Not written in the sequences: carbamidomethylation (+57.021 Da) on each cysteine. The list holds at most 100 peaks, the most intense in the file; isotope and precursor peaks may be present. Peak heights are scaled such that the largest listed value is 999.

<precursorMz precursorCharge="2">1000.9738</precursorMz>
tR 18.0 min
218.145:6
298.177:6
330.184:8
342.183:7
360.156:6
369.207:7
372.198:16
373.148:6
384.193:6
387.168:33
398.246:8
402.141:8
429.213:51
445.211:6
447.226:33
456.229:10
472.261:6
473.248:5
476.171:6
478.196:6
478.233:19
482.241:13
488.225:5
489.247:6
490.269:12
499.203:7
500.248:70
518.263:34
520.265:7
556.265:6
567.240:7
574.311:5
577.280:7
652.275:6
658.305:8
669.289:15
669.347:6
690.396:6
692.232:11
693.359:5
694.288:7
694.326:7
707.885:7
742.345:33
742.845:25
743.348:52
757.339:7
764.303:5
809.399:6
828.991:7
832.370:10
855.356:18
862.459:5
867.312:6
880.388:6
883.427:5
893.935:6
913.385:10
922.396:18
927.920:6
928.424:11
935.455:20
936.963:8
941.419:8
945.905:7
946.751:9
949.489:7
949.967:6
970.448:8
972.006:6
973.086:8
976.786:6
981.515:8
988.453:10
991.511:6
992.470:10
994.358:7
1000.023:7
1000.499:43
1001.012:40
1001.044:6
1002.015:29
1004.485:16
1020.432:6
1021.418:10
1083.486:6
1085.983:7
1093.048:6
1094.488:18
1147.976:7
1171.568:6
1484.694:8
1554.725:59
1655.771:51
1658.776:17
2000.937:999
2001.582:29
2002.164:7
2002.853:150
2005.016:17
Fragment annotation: 478.23 y4, 981.52 y9, 742.35 y14++, 1554.73 y15, 1655.77 y16, 935.46 y18++, 447.23 b4, 518.26 b5, 832.37 b8, 1020.43 b10, 927.92 b18++, 429.21 b4-H2O, 490.27 a5, 992.47 prec-NH3++, 2000.94 prec, 360.16 int. VME, 742.85 y14++ 13C, 928.42 b18++ 13C
Leading candidate: MTLTAPGCGMGPHLVMEAK
Conf.: 0.90
Elemental formula: C84H141N23O25S4; Calculated monoisotopic mass: 1999.9352 Da; Precursor error: -1.1 ppm; Backbone bonds with an ion: 8 of 18; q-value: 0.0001; Protein match: FeS assembly SUF system protein SufT (Amuc_1600, B2ULN3); Protein positions: 125-143; Protein's organism: Akkermansia muciniphila; Precursor neutral mass: 1999.933 Da; Order not shown by the fragments: T2-L3, P6-C8, G9-M10, G11-V15, M16-A18

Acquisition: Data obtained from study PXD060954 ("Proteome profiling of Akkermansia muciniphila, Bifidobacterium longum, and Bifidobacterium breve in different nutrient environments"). The biological material was derived from Akkermansia muciniphila ATCC BAA-835. Conditions of this sample: strain: ATCC BAA-835; treatment: monoculture; medium: BHI base medium; material: cell pellet; time: 24 h. Cleavage enzyme: trypsin. Source instrument: timsTOF Pro.